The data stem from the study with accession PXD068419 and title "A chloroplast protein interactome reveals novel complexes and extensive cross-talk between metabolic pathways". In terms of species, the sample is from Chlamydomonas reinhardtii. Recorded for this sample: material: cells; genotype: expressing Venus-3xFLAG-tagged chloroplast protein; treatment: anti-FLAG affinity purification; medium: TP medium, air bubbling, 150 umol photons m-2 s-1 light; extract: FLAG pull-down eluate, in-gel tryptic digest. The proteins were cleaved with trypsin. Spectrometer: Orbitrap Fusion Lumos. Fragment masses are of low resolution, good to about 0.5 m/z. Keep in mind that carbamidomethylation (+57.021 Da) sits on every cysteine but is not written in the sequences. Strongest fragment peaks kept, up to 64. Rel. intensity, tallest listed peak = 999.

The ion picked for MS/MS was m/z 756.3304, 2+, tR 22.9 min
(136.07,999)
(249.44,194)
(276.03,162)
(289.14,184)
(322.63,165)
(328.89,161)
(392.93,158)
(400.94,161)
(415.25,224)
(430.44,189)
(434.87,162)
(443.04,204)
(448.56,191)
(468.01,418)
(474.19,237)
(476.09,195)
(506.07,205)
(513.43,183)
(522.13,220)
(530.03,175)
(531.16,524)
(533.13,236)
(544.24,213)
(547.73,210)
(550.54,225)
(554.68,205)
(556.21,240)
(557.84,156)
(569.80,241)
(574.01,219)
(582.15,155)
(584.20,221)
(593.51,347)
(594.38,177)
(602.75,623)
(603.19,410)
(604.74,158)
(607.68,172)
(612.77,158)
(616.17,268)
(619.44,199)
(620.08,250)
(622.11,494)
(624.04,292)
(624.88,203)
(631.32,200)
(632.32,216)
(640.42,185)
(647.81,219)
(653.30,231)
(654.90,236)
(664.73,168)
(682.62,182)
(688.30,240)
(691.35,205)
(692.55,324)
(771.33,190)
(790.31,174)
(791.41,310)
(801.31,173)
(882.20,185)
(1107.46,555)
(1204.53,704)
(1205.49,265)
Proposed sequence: GSYPDSDVCKNNR
Confidence: 98%
Molecular formula: C60H94N20O24S
Monoisotopic mass: 1510.6471 Da
Matched intensity: 24%
Cleavages seen: 6 of 12
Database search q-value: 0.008
Protein match: Uncharacterized protein (CHLRE_07g321400v5, A0A2K3DJ22)
Location: 464-476
Organism: Chlamydomonas reinhardtii
Neutral mass: 1510.646 Da
Peak labels:
(136.07,999) (imm(Y))
(249.44,194) (unassigned)
(276.03,162) (unassigned)
(289.14,184) (y2)
(322.63,165) (unassigned)
(328.89,161) (unassigned)
(392.93,158) (unassigned)
(400.94,161) (unassigned)
(415.25,224) (unassigned)
(430.44,189) (unassigned)
(434.87,162) (unassigned)
(443.04,204) (unassigned)
(448.56,191) (unassigned)
(468.01,418) (unassigned)
(474.19,237) (unassigned)
(476.09,195) (unassigned)
(506.07,205) (unassigned)
(513.43,183) (unassigned)
(522.13,220) (unassigned)
(530.03,175) (unassigned)
(531.16,524) (y4)
(533.13,236) (unassigned)
(544.24,213) (unassigned)
(547.73,210) (unassigned)
(550.54,225) (unassigned)
(554.68,205) (unassigned)
(556.21,240) (unassigned)
(557.84,156) (unassigned)
(569.80,241) (unassigned)
(574.01,219) (unassigned)
(582.15,155) (unassigned)
(584.20,221) (unassigned)
(593.51,347) (unassigned)
(594.38,177) (unassigned)
(602.75,623) (y10^2)
(603.19,410) (unassigned)
(604.74,158) (unassigned)
(607.68,172) (unassigned)
(612.77,158) (unassigned)
(616.17,268) (unassigned)
(619.44,199) (unassigned)
(620.08,250) (unassigned)
(622.11,494) (unassigned)
(624.04,292) (unassigned)
(624.88,203) (unassigned)
(631.32,200) (unassigned)
(632.32,216) (unassigned)
(640.42,185) (unassigned)
(647.81,219) (unassigned)
(653.30,231) (unassigned)
(654.90,236) (unassigned)
(664.73,168) (unassigned)
(682.62,182) (unassigned)
(688.30,240) (unassigned)
(691.35,205) (y5)
(692.55,324) (unassigned)
(771.33,190) (unassigned)
(790.31,174) (y6)
(791.41,310) (unassigned)
(801.31,173) (unassigned)
(882.20,185) (unassigned)
(1107.46,555) (y9)
(1204.53,704) (y10)
(1205.49,265) (unassigned)